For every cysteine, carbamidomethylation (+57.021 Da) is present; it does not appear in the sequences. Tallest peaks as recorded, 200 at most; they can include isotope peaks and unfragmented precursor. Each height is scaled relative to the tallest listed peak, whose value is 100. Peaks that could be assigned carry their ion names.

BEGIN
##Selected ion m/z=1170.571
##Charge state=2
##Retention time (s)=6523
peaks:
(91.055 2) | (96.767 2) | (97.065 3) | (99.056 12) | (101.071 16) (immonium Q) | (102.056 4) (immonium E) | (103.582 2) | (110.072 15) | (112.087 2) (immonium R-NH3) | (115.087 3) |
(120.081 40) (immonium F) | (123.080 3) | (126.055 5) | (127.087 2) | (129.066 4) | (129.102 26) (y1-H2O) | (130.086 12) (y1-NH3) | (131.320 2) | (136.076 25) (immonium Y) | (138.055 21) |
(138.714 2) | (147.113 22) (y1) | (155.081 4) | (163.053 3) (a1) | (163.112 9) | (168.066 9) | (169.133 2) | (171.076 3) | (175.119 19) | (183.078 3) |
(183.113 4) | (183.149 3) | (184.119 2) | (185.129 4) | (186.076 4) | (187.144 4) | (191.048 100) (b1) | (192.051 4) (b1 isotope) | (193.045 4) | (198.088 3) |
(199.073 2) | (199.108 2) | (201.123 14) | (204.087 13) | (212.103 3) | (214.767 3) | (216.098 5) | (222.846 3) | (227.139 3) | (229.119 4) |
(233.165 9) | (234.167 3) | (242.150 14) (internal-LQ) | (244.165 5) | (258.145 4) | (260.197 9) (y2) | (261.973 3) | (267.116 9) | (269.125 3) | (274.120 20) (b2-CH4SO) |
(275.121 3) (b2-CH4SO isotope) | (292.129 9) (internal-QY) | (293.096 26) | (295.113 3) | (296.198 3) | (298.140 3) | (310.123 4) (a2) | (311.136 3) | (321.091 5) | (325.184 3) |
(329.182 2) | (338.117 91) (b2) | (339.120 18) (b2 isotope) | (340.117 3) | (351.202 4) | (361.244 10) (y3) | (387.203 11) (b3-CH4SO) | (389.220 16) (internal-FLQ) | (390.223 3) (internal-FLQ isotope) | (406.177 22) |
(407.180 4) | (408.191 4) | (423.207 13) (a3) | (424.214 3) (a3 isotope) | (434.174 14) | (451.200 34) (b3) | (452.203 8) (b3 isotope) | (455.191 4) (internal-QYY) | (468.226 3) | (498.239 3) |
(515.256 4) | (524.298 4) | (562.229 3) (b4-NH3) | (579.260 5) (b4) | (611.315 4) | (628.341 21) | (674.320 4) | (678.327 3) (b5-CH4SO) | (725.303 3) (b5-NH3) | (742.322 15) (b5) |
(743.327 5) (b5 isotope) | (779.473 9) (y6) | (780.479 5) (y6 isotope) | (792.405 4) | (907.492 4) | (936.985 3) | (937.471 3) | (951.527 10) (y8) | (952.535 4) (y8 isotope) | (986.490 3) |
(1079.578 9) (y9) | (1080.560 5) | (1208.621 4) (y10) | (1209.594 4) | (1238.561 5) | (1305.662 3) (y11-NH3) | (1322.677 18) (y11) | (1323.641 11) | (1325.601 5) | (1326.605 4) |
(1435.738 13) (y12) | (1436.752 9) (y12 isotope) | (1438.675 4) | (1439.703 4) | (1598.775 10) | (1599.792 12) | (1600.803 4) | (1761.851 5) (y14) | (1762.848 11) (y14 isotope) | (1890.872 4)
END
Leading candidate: (+43.01)-M(+15.99)FLQYYLNEQGDRVYTLK - 0.99
Modifications: carbamylation on the N-terminus and oxidation on M1
Formula: C106H158N26O32S
Calculated monoisotopic mass: 2339.1256 Da
Backbone bonds with an ion: 14 of 17
Source protein: H/ACA ribonucleoprotein complex subunit 3 (NOP10, Q9NPE3)
Organism: Homo sapiens
Measured neutral mass: 2339.127 Da
Stretches of unproven order: G11-D12, R13-Y15

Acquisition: This sample is of Homo sapiens origin. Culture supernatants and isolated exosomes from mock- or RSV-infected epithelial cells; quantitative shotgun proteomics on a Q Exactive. Digestion enzyme: trypsin. Fragmentation = HCD.